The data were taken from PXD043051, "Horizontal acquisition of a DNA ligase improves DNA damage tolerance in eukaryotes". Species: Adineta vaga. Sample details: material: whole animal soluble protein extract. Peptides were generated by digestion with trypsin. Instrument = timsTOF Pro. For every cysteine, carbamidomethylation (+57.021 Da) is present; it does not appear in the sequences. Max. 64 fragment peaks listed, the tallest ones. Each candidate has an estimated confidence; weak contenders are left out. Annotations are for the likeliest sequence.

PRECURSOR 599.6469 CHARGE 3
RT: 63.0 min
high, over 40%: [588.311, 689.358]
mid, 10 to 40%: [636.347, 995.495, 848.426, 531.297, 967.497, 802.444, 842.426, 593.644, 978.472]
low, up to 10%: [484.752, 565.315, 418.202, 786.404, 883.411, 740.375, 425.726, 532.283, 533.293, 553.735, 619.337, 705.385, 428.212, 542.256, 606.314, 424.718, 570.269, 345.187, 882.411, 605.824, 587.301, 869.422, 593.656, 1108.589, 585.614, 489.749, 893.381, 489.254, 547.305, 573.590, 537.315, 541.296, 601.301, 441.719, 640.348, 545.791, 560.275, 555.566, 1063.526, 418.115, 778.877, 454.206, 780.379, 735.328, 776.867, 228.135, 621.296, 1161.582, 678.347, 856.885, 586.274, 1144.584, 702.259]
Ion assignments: y3 = 418.20 | y5 = 588.31 | y6 = 689.36 | y6^2+ = 345.19 | y7 = 802.44 | y10 = 1161.58 | y15^2+ = 842.43 | b2 = 228.14 | b5 = 565.32 | b6 = 636.35 | b8 = 848.43 | b8^2+ = 424.72 | b9 = 995.50 | b10 = 1108.59 | b5-H2O = 547.31 | b9-NH3 = 978.47 | b10-H2O^2+ = 545.79 | a5 = 537.32 | a9 = 967.50 | p-H2O^3+ = 593.64
What it could be: {"LNVTHAPDFLTGLQDR": 0.99}
Error: -1.6 ppm | Explained intensity: 62% | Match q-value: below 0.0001